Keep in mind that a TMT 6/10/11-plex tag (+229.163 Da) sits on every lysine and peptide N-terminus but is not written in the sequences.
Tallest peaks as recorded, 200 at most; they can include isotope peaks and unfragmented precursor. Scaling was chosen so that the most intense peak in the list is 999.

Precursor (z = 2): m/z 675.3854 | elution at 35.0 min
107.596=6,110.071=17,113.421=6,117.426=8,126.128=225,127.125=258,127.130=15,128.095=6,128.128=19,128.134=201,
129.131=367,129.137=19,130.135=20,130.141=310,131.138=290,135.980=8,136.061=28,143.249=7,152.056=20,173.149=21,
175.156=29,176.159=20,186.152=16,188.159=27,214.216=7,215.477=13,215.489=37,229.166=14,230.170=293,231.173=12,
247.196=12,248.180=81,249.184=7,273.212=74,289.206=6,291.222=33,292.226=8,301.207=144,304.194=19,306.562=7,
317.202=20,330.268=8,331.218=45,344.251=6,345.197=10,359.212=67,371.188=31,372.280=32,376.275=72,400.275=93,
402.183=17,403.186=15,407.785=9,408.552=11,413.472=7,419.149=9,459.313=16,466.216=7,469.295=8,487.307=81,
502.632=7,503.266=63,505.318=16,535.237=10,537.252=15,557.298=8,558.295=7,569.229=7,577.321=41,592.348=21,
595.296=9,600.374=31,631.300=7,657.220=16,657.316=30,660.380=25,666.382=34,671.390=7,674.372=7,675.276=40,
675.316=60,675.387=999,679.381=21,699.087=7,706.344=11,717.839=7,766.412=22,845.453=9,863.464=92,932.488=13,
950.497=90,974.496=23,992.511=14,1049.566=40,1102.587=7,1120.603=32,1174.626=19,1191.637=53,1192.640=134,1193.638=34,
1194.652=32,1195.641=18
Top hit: AVSPSSSEK
Match probability: 99%
Alternative assignments: nothing close
PTMs: only the fixed ones | Formula: C52[13C]8H102N12[15N]2O20 | Calculated mass: 1348.7604 Da | Share of listed intensity explained: 73% | Bond coverage: 8 of 8 | Source protein: Nucleolar protein 8 (NOL8, Q76FK4) | Taxon: Homo sapiens | Observed mass: 1348.756 Da
Matched peaks: 126.128 reporter, 127.125 reporter, 127.130 reporter, 128.128 reporter, 128.134 reporter, 129.131 reporter, 129.137 reporter, 130.135 reporter, 130.141 reporter, 131.138 reporter, 230.170 cleaved tag, 231.173 cleaved tag 13C, 273.212 a1, 301.207 b1, 372.280 a2, 376.275 y1, 400.275 b2, 459.313 a3, 469.295 b3-H2O, 487.307 b3, 505.318 y2, 592.348 y3, 666.382 parent-H2O^2, 671.390 b5, 675.387 parent^2, 679.381 y4, 766.412 y5, 845.453 b7, 863.464 y6, 932.488 y7-H2O, 950.497 y7, 974.496 b8, 1049.566 y8

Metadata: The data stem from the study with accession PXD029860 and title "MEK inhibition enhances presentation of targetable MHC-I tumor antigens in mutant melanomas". organism=Homo sapiens. Sample conditions: strain: IPC-298; material: melanoma cells. For digestion, trypsin was used. Measured on Orbitrap Exploris 480 (HCD).